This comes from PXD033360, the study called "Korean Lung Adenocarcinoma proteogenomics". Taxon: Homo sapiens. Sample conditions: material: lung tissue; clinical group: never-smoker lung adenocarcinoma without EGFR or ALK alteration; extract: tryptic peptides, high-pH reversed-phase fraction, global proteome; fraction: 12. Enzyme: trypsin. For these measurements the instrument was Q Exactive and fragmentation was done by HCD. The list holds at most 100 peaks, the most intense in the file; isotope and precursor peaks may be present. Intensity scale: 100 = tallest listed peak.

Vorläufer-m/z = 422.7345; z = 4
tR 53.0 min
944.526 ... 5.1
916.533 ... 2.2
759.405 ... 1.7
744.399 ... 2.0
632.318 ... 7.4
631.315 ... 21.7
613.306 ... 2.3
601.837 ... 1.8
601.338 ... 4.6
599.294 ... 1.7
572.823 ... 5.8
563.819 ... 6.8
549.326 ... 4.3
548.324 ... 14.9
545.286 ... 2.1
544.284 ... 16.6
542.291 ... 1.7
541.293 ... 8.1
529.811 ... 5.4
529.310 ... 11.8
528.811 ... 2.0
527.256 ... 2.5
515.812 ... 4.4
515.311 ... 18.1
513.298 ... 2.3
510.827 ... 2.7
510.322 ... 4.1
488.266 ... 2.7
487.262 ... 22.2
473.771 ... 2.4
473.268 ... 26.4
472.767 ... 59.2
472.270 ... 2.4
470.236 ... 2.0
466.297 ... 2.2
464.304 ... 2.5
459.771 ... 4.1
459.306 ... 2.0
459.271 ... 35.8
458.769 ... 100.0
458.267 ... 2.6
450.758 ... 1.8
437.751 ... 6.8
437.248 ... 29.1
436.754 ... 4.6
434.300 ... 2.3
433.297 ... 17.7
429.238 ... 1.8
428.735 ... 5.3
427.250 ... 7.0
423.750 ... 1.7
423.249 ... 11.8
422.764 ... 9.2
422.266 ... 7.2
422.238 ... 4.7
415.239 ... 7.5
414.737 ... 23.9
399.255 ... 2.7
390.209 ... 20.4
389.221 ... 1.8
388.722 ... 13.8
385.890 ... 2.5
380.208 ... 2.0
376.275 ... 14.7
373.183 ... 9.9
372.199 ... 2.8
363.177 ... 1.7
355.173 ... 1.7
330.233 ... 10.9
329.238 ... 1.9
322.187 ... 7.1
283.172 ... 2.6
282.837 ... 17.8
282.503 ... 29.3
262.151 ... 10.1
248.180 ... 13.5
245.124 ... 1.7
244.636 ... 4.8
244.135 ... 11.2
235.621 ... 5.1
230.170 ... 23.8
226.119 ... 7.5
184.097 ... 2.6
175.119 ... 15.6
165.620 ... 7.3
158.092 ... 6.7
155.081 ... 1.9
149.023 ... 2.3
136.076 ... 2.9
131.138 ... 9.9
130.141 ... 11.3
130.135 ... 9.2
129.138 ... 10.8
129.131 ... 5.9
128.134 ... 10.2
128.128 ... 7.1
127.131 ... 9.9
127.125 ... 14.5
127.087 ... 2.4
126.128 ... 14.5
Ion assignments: reporter (126.13), GP-CO internal (127.09), reporter (127.13), reporter (127.13), reporter (128.13), reporter (128.13), reporter (129.13), reporter (129.14), reporter (130.14), reporter (130.14), reporter (131.14), GP internal (155.08), y1-NH3 (158.09), y1 (175.12), PQ internal (226.12), intact tag (230.17), y4-NH3^2 (235.62), y4^2 (244.14), y4^2+i (244.64), y2-NH3 (245.12), y2 (262.15), b1 (329.24), y3-H2O (372.20), y3-NH3 (373.18), b5-NH3^2 (380.21), b5^2 (388.72), b5^2+i (389.22), y3 (390.21), b6-NH3^2 (428.74), b6-NH3^2+i (429.24), b6^2 (437.25), b6^2+i (437.75), b2 (466.30), y4-NH3 (470.24), b7^2 (472.77), b7^2+i (473.27), b7^2+2i (473.77), y4 (487.26), y4+i (488.27), y5-NH3 (527.26), b8^2 (529.31), b8^2+i (529.81), y5 (544.28), y5+i (545.29), b9-H2O^2 (563.82), b9^2 (572.82), b10^2 (601.34), b10^2+i (601.84), y6-H2O (613.31), y6 (631.32), y6+i (632.32), y7 (744.40), b5-NH3 (759.41), a7 (916.53), b7 (944.53)
Peptide: [TMT6plex]-VHRD[Dehydrated]GPALSGPQSR
Conf.: 85%
Alternatives: other, probability 15%
PTMs: a TMT 6/10/11-plex tag on the N-terminus and dehydration on D4 | Molecular formula: C69[13C]4H119N24[15N]O21 | Calculated monoisotopic mass: 1686.9117 Da | Backbone bonds with an ion: 11 of 13 | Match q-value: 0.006 | Source protein: Thymidine phosphorylase (TYMP, P19971) | Position in protein: 440-453 | Protein's organism: Homo sapiens | Measured neutral mass: 1686.909 Da